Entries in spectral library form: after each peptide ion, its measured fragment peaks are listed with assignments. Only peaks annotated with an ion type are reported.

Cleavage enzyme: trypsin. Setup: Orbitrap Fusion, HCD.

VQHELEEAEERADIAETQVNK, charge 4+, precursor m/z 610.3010
[201.087, 12] int(EA) | [211.108, 8] b2-NH3 | [228.135, 11] b2 | [230.114, 14] int(TQ) |
[244.130, 13] y2-NH3 | [261.156, 46] y2 | [267.109, 22] int(HE) | [360.224, 31] y3 |
[362.182, 11] int(HEL-H2O) | [365.193, 22] b3 | [380.194, 10] int(HEL) | [386.205, 8] y7-H2O 2+ |
[471.258, 16] y4-NH3 | [472.217, 8] int(ERAD) | [488.282, 11] y4 | [494.236, 28] b4 |
[509.235, 8] int(HELE) | [589.331, 45] y5 | [607.321, 27] b5 | [687.355, 13] y12 2+ |
[700.363, 9] y6-H2O | [718.372, 50] y6 | [736.363, 26] b6 | [751.876, 21] y13 2+ |
[759.843, 13] b13-H2O 2+ | [768.850, 100] b13 2+ | [778.387, 10] y14-H2O 2+ | [787.394, 29] y14 2+ |
[789.410, 16] y7 | [825.393, 28] b14 2+ | [843.411, 8] y15-NH3 2+ | [851.916, 25] y15 2+ |
[860.916, 8] b15 2+ | [861.417, 11] b15 2+ M+1 | [865.403, 13] b7 | [925.428, 8] b16 2+ |
[936.442, 11] b8 | [1536.686, 7] b13
Reliability: high

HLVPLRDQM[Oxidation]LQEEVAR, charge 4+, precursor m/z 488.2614
[175.119, 31] y1 | [223.156, 28] a2 | [229.130, 10] y2-NH3 | [246.156, 20] y2 |
[251.150, 48] b2 | [332.209, 34] b3-H2O | [345.224, 38] y3 | [350.219, 28] b3 |
[416.246, 16] b7 2+ | [456.258, 12] y4-H2O | [474.268, 30] y4 | [480.275, 100] b8 2+ |
[553.793, 60] b9 2+ | [585.299, 13] y5-H2O | [603.311, 63] y5 | [714.342, 30] y6-NH3 |
[731.370, 15] y6 | [757.370, 15] int(PLRDQM[Oxidation])
Reliability: high

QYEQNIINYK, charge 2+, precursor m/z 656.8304
[129.102, 30] y1-H2O | [130.086, 20] y1-NH3 | [136.076, 66] imm(Y) | [147.113, 43] y1 |
[200.139, 9] int(NI-CO) | [228.134, 24] int(NI) | [240.098, 22] int(EQ-H2O) | [243.109, 15] int(QN) |
[250.119, 26] int(NY-CO) | [258.109, 14] int(EQ) | [264.134, 59] a2 | [274.119, 31] b2-H2O |
[275.103, 42] b2-NH3 | [278.114, 8] int(NY) | [292.129, 14] b2 | [310.177, 73] y2 |
[341.219, 15] int(NII) | [354.141, 24] int(EQN-H2O) | [356.191, 7] int(QNI) | [372.153, 18] int(EQN) |
[391.198, 12] int(INY) | [403.161, 19] b3-H2O | [404.146, 21] b3-NH3 | [407.193, 28] y3-NH3 |
[421.173, 13] b3 | [424.220, 100] y3 | [485.236, 11] int(EQNI) | [520.277, 9] y4-NH3 |
[531.220, 10] b4-H2O | [532.204, 9] b4-NH3 | [537.303, 77] y4 | [645.263, 49] b5-H2O |
[646.253, 24] b5-NH3 | [647.826, 56] p-H2O 2+ | [650.388, 28] y5 | [747.402, 8] y6-NH3 |
[758.347, 38] b6-H2O | [759.338, 27] b6-NH3 | [764.431, 53] y6 | [871.432, 20] b7-H2O |
[875.463, 27] y7-NH3 | [892.488, 26] y7 | [985.476, 25] b8-H2O | [1003.520, 9] y8-H2O |
[1021.531, 41] y8
Reliability: high